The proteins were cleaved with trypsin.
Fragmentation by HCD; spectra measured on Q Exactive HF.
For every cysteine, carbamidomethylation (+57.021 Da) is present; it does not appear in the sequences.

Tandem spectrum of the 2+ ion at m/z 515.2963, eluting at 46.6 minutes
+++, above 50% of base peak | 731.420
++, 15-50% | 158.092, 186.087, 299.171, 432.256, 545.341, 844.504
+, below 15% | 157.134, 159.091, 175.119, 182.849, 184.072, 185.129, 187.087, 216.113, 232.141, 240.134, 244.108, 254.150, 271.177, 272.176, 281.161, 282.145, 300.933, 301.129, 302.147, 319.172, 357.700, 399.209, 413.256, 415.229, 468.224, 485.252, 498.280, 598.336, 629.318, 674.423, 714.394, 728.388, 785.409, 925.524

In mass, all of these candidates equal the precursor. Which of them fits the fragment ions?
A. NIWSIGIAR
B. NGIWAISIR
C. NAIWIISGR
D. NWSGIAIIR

C = NAIWIISGR.

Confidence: 99%
Marked peaks: {"y6": 731.42, "b3": 299.17, "y5": 545.34, "b2": 186.09, "a2": 158.09, "y4": 432.26, "y7": 844.50, "y3": 319.17, "b4": 485.25, "b3-NH3": 282.15, "Imm-W": 159.09, "y1": 175.12, "b3-H2O": 281.16, "a3": 271.18, "IWI internal": 413.26, "y6-NH3": 714.39, "y2": 232.14, "AI-CO internal": 157.13, "y3-NH3": 302.15, "y4-NH3": 415.23, "b4-NH3": 468.22, "AI internal": 185.13, "y6-NH3^2": 357.70, "b5": 598.34}